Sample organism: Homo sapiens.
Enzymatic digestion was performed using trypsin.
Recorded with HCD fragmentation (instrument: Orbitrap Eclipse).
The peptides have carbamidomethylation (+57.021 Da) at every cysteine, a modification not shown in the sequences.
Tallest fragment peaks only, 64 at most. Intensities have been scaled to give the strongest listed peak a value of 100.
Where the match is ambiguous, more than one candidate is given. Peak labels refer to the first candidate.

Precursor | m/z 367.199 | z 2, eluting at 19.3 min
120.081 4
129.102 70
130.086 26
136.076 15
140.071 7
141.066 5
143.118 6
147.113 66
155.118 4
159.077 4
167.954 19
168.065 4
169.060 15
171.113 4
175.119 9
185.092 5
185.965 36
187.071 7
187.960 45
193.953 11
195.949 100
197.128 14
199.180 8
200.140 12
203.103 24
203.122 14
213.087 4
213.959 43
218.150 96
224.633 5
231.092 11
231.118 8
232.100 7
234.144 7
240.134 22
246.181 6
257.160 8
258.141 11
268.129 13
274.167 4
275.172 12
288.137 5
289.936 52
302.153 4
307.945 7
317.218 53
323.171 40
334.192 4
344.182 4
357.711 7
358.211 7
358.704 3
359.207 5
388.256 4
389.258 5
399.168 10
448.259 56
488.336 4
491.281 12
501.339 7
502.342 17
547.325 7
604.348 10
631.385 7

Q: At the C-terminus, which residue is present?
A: The residue is lysine (K).

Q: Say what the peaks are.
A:
- y1 +K, 147.113
- y2 +A, 218.150
- y3 +V, 317.218
- y4 +M, 448.259
- y4²⁺, 224.633
- y5 +V, 547.325
- y5²⁺, 274.167
- y6 +G, 604.348
- b2 +EG, 187.071
- y1-H2O, 129.102
- y1-NH3, 130.086
- y2-H2O, 200.140
- b2-H2O, 169.060
- b3-H2O, 268.129
- b4-H2O, 399.168
- a2, 159.077
- a3, 258.141
- int. GVM, 288.137
- int. MVA, 302.153

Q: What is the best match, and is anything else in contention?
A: EGVMVAK [99%]

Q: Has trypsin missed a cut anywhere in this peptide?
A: Missed cleavages: none.